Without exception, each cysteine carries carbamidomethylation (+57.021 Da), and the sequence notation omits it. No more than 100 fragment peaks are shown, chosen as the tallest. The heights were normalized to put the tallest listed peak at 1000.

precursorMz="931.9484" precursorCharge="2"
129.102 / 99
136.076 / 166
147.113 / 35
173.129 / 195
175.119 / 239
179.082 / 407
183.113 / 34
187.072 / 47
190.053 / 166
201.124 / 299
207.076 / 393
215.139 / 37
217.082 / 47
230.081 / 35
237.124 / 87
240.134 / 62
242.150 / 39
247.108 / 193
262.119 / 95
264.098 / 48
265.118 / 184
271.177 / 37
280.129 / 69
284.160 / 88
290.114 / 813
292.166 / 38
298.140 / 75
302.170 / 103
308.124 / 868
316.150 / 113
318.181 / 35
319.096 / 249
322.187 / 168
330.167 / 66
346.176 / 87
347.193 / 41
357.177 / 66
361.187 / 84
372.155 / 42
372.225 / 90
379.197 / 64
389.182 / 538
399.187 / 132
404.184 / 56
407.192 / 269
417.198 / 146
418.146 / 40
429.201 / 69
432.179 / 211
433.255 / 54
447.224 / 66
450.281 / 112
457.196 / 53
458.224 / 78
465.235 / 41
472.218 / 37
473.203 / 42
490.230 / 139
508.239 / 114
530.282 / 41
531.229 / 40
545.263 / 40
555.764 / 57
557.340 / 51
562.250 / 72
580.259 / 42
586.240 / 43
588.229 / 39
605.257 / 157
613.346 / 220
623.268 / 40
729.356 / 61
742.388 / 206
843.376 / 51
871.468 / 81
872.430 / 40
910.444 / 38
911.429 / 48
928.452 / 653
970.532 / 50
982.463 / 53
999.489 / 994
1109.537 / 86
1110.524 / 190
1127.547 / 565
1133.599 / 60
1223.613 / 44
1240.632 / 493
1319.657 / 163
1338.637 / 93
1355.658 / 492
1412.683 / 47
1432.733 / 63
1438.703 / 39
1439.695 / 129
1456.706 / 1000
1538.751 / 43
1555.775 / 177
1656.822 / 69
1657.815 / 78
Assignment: (carb)-YTVTDLQAGEEYKFR (confident, 99%)
Mods: carbamylation on the N-terminus; Chemical formula: C83H123N21O28; Precursor error: -1.3 ppm; Matched intensity: 77%; From protein: Titin (TTN, Q8WZ42); Position in protein: 29240-29254; Organism: Homo sapiens; Order taken from the database: G9-E10
Peak labels: imm(Y) (136.076), int TV-28 (173.129), y1 (175.119), a1 (179.082), int TV-18 (183.113), int GE (187.072), int TV (201.124), b1 (207.076), int TD (217.082), int LQ (242.150), a2 (280.129), int TVT-18 (284.160), b2-18 (290.114), int YK (292.166), int VTD-18 (298.140), int TVT (302.170), b2 (308.124), int VTD (316.150), y2 (322.187), int TDL (330.167), int DLQ (357.177), a3 (379.197), b3-18 (389.182), b3 (407.192), int TVTD (417.198), y3-17 (433.255), y3 (450.281), int TDLQ (458.224), b4-18 (490.230), b4 (508.239), y9-17^2 (555.764), b5-18 (605.257), y4 (613.346), b5 (623.268), y5 (742.388), y7-18 (910.444), y7-17 (911.429), y7 (928.452), y8-17 (982.463), y8 (999.489), y9-18 (1109.537), y9-17 (1110.524), y9 (1127.547), y10-17 (1223.613), y10 (1240.632), y11-17 (1338.637), y11 (1355.658), y12-18 (1438.703), y12 (1456.706), y13-17 (1538.751), y13 (1555.775), y14 (1656.822), y14 iso1 (1657.815)

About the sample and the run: Sample organism: Homo sapiens. The sample: clinical group: histologically normal; time: fetal; material: heart; extract: basic reversed-phase peptide fractionation; method: basic reversed-phase fractionation, LTQ Orbitrap Elite; fraction: 18. Digestion protease: trypsin. How were the ions fragmented? By HCD.